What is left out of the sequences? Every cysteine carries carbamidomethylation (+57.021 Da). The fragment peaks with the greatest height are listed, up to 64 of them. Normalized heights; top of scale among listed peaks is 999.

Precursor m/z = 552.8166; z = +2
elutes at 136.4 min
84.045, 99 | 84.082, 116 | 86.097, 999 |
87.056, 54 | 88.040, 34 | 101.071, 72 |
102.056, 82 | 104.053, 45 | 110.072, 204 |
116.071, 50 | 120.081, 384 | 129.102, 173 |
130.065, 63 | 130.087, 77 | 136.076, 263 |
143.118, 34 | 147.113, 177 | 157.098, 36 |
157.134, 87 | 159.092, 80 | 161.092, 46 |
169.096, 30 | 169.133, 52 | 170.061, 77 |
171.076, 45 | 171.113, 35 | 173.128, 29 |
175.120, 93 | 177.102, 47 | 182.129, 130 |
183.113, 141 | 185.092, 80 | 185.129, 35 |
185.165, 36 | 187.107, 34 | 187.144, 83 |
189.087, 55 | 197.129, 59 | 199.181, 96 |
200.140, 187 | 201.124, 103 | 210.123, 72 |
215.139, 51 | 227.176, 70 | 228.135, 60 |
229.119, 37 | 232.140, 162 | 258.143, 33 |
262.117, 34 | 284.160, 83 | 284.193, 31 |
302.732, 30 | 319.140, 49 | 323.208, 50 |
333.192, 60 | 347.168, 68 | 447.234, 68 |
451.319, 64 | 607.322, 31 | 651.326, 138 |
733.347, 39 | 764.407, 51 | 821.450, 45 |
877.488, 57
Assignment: QVLLGFNWK (99%)
Modified residues: none | Elemental formula: C54H81N13O12 | Calculated monoisotopic mass: 1103.6128 Da | Precursor mass error: +5.3 ppm | Intensity explained: 55% | Bonds covered: 6 of 8 | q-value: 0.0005 | Protein: Epoxide hydrolase (C45B11.6, A4UVK7) | Location: 93-101 | Order taken from the database: Q1-V2, G5-F6
Marked peaks:
mz,ion
86.097,immonium L/I
120.081,immonium F
200.140,a2
147.113,y1
129.102,y1-H2O
651.326,y5
84.082,immonium K-NH3
84.045,immonium Q-NH3
199.181,int LL-CO
159.092,immonium W
130.087,y1-NH3
210.123,b2-H2O
101.071,a1
227.176,int LL
447.234,y3
333.192,y2
228.135,b2
877.488,y7
87.056,immonium N
764.407,y6
323.208,b3-H2O
319.140,int GFN
171.113,int LG
143.118,int LG-CO
262.117,int FN

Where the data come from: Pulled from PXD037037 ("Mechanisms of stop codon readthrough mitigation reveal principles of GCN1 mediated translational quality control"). Organisms in this study: Caenorhabditis elegans and Homo sapiens. Peptides were produced with trypsin as the protease. Mass spectrometer: Q Exactive HF. Fragmentation method: HCD.